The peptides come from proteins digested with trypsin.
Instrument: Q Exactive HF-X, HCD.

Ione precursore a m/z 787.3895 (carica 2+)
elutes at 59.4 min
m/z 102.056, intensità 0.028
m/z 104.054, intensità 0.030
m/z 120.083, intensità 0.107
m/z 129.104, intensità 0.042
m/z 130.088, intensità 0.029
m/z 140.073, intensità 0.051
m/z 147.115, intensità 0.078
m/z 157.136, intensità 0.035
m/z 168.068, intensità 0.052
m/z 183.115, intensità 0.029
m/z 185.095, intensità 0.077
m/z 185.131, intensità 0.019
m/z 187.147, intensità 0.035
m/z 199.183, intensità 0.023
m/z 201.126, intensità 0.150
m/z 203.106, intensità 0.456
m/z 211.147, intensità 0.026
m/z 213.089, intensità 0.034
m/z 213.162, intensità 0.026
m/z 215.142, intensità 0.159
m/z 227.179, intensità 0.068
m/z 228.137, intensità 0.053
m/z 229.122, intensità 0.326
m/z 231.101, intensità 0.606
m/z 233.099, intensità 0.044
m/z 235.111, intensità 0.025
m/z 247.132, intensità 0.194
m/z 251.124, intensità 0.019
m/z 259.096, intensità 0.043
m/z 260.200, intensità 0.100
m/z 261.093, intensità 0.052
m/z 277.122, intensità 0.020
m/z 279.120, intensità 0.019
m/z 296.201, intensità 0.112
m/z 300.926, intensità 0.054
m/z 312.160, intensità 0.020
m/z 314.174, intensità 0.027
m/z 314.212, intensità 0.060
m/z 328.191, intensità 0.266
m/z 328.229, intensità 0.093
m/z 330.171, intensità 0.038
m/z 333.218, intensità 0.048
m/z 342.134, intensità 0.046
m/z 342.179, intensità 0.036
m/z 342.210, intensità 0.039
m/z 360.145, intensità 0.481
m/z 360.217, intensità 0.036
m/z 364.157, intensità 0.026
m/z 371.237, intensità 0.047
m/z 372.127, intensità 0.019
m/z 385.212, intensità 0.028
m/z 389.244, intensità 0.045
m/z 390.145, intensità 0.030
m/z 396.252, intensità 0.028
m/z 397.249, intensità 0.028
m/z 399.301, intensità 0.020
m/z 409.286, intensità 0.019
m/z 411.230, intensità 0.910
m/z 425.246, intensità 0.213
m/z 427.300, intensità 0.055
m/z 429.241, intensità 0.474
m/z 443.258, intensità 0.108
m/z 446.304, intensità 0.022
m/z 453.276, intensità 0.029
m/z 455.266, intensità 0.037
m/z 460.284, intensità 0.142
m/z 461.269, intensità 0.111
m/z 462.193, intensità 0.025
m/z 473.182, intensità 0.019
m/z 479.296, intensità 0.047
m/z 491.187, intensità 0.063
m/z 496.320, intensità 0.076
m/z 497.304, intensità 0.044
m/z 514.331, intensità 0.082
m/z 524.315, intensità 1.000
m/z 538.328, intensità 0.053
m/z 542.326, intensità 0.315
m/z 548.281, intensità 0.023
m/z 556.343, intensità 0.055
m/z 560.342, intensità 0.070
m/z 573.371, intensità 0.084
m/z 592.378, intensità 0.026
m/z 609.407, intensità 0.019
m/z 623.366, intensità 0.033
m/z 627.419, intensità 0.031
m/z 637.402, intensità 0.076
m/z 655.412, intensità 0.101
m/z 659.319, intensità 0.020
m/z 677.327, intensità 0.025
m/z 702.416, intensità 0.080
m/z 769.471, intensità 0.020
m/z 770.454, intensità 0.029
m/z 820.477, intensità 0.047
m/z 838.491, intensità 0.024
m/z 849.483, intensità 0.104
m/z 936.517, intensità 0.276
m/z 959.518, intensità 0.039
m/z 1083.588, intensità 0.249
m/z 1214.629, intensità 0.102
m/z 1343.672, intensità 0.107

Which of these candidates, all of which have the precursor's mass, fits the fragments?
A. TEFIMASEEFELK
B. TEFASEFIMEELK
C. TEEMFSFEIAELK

TEEMFSFEIAELK, option C.

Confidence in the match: very strong, 99%
Fragment annotation: 102.056 [imm. E], 104.054 [imm. M], 120.083 [imm. F], 129.104 [y(1)-H2O], 130.088 [y(1)-NH3], 147.115 [y(1)], 203.106 [a(2)], 213.089 [b(2)-H2O], 231.101 [b(2)], 260.200 [y(2)], 314.174 [internal-EIA], 342.134 [b(3)-H2O], 360.145 [b(3)], 364.157 [internal-SFE], 371.237 [y(3)-H2O], 389.244 [y(3)], 425.246 [y(7)²⁺], 443.258 [y(4)-NH3], 460.284 [y(4)], 473.182 [b(4)-H2O], 491.187 [b(4)], 556.343 [y(5)-NH3], 573.371 [y(5)], 702.416 [y(6)], 849.483 [y(7)], 936.517 [y(8)], 1083.588 [y(9)], 1214.629 [y(10)], 1343.672 [y(11)]